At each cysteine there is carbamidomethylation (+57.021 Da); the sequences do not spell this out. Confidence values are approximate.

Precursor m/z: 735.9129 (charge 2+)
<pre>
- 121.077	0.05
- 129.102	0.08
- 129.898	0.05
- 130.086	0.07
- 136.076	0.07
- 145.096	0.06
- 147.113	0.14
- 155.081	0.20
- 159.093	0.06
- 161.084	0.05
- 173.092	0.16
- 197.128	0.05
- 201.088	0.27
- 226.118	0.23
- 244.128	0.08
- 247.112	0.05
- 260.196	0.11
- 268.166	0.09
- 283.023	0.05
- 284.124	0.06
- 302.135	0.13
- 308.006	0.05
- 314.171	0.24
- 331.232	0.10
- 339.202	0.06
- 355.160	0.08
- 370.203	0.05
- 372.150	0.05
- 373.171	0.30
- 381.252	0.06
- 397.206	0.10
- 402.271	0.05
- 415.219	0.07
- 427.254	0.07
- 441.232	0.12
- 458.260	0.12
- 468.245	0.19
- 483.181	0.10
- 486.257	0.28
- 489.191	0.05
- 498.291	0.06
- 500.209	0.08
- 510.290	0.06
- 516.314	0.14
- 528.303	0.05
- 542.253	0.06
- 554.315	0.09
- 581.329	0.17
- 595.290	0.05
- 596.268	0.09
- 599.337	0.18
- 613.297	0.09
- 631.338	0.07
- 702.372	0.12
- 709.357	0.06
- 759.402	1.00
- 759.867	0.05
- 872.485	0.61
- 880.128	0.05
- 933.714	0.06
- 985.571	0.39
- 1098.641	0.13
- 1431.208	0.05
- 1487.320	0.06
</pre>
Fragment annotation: 147.113 -> y1 | 260.196 -> y2 | 331.232 -> y3 | 402.271 -> y4 | 516.314 -> y5 | 631.338 -> y6 | 702.372 -> y7 | 759.402 -> y8 | 872.485 -> y9 | 985.571 -> y10 | 1098.641 -> y11 | 173.092 -> b2 | 244.128 -> b3 | 373.171 -> b4 | 486.257 -> b5 | 599.337 -> b6 | 129.102 -> y1-H2O | 130.086 -> y1-NH3 | 155.081 -> b2-H2O | 226.118 -> b3-H2O | 355.160 -> b4-H2O | 468.245 -> b5-H2O | 581.329 -> b6-H2O | 145.096 -> a2 | 458.260 -> a5 | 201.088 -> int AE | 284.124 -> int TAE-H2O | 302.135 -> int TAE | 314.171 -> int AEL | 372.150 -> int ADNA | 415.219 -> int TAEL | 427.254 -> int AELL
Best hit: ATAELLLGADNAAIK - firm, 99%
Bonds covered: 13 of 14
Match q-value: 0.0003
Order not shown by the fragments: A1-T2

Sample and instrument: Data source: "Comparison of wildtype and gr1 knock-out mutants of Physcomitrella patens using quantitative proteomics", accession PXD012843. Source organism: Physcomitrium patens. Recorded for this sample: material: protonema; treatment: high light; time: 1 h; mixed genotypes: wild type background (plastid roGFP2 sensor line) and gr1 knockout. Digestion: trypsin. Instrument: Q Exactive, HCD.